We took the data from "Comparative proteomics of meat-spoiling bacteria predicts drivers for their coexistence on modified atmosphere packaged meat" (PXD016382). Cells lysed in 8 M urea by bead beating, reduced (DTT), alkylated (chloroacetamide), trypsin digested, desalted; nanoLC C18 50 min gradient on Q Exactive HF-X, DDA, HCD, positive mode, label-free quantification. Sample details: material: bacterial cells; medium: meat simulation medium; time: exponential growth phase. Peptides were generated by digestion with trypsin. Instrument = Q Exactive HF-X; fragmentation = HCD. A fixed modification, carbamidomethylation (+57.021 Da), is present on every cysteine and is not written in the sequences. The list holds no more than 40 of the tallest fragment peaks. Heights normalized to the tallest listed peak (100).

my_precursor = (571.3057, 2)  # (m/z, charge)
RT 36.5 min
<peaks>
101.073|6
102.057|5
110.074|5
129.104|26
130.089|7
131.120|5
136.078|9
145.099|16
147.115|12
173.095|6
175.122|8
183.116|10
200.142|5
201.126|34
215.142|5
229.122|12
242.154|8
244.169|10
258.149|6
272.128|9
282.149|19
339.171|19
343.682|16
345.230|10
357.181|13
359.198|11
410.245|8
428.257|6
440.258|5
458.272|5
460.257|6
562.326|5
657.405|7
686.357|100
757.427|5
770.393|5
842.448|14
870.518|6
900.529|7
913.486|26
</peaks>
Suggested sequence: EVAGVPEDVAR
Estimated confidence: near certain, 99%
PTMs: none
Chemical formula: C48H80N14O18
Theoretical neutral mass: 1140.5775 Da
Matched intensity: 57%
Protein: Large ribosomal subunit protein uL16 (rplP, A0A1D2KCY3)
Position in protein: 105-115
Protein's organism: Brochothrix thermosphacta
Measured neutral mass: 1140.597 Da
Labelled peaks:
<peaks>
101.073|6 <unassigned>
102.057|5 <a(1)>
110.074|5 <unassigned>
129.104|26 <unassigned>
130.089|7 <unassigned>
131.120|5 <unassigned>
136.078|9 <unassigned>
145.099|16 <unassigned>
147.115|12 <unassigned>
173.095|6 <unassigned>
175.122|8 <y(1)>
183.116|10 <unassigned>
200.142|5 <unassigned>
201.126|34 <a(2)>
215.142|5 <unassigned>
229.122|12 <b(2)>
242.154|8 <unassigned>
244.169|10 <unassigned>
258.149|6 <unassigned>
272.128|9 <unassigned>
282.149|19 <b(3)-H2O>
339.171|19 <b(4)-H2O>
343.682|16 <y(6)++>
345.230|10 <y(3)>
357.181|13 <b(4)>
359.198|11 <unassigned>
410.245|8 <unassigned>
428.257|6 <unassigned>
440.258|5 <unassigned>
458.272|5 <unassigned>
460.257|6 <y(4)>
562.326|5 <unassigned>
657.405|7 <unassigned>
686.357|100 <y(6)>
757.427|5 <unassigned>
770.393|5 <unassigned>
842.448|14 <y(8)>
870.518|6 <unassigned>
900.529|7 <unassigned>
913.486|26 <y(9)>
</peaks>